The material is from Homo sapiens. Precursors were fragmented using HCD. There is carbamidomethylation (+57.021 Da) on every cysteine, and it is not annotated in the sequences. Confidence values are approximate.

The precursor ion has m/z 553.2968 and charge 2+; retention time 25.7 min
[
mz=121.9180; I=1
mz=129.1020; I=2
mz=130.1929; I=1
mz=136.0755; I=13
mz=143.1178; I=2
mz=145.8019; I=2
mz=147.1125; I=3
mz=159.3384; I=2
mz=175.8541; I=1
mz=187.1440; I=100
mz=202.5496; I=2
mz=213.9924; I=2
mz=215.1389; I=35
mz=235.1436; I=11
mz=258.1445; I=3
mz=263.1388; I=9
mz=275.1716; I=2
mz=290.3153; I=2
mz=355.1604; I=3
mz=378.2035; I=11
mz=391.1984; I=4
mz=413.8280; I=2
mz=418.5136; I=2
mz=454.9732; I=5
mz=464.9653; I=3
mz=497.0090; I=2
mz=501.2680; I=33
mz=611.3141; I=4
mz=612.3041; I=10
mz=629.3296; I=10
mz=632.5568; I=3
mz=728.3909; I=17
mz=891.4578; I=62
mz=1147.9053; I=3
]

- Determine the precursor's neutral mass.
  Evaluating 2 × (m/z − 1.00728) gives 1104.579 Da.

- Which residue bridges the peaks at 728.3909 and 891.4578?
  The interval measures 163.0669 and matches tyrosine (Y), residue mass 163.0633.

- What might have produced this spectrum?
  TIYVQPEQK (high, 99%)

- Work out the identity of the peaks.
  129.1020 -> y1-H2O, 136.0755 -> imm. Y, 147.1125 -> y1, 187.1440 -> a2, 215.1389 -> b2, 235.1436 -> int. YV-CO, 258.1445 -> y2-NH3, 263.1388 -> int. YV, 275.1716 -> y2, 355.1604 -> int. QPE, 378.2035 -> b3, 391.1984 -> int. YVQ, 501.2680 -> y4, 611.3141 -> y5-H2O, 612.3041 -> y5-NH3, 629.3296 -> y5, 728.3909 -> y6, 891.4578 -> y7

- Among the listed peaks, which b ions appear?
  b2 and b3.

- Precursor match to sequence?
  Expected m/z 553.2980; deviation -2.2 ppm.

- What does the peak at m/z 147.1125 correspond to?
  Peak at m/z 147.1125, assigned y1: the last residue (K), charge 1+.

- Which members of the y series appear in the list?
  y1, y2, y4, y5, y6 and y7.